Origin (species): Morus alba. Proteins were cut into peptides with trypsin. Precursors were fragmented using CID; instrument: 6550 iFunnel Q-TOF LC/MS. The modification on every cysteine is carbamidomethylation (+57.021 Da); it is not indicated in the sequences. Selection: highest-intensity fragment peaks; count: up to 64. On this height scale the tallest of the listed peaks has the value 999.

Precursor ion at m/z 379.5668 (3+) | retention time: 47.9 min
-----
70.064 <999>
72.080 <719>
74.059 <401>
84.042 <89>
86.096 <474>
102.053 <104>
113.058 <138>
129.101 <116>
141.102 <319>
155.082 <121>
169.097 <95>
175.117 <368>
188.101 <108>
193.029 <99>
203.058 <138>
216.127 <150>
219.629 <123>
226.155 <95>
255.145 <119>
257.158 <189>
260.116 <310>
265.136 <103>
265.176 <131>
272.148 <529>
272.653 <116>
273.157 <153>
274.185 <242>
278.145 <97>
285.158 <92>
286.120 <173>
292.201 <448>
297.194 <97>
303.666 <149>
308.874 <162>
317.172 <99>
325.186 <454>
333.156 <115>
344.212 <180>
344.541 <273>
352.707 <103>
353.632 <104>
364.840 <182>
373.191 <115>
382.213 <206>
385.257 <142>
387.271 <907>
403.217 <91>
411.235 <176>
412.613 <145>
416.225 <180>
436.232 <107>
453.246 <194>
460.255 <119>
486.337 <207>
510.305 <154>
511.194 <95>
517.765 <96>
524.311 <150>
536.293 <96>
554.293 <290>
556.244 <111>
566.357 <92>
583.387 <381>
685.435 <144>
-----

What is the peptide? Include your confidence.
APGVQTPVIVR
How sure: 0.99

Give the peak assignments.
70.064 -> imm P | 387.271 -> y3 | 72.080 -> imm V | 86.096 -> imm L/I | 325.186 -> b4 | 292.201 -> y5(2+) | 74.059 -> imm T | 583.387 -> y5 | 175.117 -> y1 | 141.102 -> a2 | 554.293 -> b6 | 274.185 -> y2 | 486.337 -> y4 | 453.246 -> b5 | 257.158 -> y2-17 | 524.311 -> y10-18(2+) | 155.082 -> int PG | 536.293 -> b6-18 | 169.097 -> b2 | 566.357 -> y5-17

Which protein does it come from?
Catalase (A0A6G8IRL7), residues 92 to 102; number of other genes with the same peptide: 2.

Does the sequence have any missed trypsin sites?
Missed sites: 0.

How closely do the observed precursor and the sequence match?
The theoretical m/z is 379.5644, which gives an error of +6.3 ppm.

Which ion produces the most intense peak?
The signal at m/z 70.064 corresponds to imm P, namely the immonium ion of proline.